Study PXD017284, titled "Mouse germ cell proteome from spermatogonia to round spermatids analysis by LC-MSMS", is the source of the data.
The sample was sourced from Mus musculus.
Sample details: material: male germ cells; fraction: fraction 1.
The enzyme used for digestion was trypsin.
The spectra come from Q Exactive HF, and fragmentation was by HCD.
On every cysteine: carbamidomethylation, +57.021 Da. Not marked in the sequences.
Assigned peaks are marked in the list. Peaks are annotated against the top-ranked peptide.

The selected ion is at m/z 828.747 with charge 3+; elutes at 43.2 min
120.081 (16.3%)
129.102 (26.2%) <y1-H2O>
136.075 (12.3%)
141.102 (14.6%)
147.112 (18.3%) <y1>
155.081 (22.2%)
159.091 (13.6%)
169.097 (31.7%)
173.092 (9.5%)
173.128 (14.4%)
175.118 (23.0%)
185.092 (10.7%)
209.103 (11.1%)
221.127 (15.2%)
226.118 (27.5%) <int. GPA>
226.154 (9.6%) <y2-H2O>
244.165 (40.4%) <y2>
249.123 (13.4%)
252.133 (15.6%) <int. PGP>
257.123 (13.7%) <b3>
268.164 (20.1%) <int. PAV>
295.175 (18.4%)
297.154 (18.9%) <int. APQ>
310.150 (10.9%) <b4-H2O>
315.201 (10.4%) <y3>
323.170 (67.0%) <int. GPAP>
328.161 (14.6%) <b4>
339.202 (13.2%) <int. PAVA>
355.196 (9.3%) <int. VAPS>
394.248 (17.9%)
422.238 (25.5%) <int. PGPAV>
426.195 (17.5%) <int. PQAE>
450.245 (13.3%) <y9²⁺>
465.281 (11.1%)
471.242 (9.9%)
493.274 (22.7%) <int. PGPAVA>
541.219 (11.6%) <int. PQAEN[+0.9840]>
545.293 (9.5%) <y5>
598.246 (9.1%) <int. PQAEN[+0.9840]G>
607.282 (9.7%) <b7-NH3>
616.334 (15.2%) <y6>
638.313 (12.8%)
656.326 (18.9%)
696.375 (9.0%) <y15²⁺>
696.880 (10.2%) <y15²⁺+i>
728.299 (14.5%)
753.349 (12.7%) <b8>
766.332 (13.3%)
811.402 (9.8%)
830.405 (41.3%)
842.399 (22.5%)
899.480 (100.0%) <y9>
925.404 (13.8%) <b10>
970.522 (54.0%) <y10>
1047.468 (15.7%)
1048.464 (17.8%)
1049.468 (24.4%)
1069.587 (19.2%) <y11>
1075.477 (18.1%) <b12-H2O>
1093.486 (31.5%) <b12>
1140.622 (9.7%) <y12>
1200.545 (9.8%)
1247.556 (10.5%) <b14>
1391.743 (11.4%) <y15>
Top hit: QGAAPQAEN[+0.9840]GPAPGPAVAPSVATEAPK (strong)
Formula: C107H170N30O38 | Theoretical neutral mass: 2483.2292 Da | Bonds covered: 15 of 26 | Protein: Spliceosome associated factor 3, U4/U6 recycling protein (Sart3, Q9JLI8) | Location: 923-949 | Precursor neutral mass: 2483.219 Da | Order not shown by the fragments: Q1-A3, P5-E8, N9-G10, P11-A12, P13-G14, P19-V21, T23-E24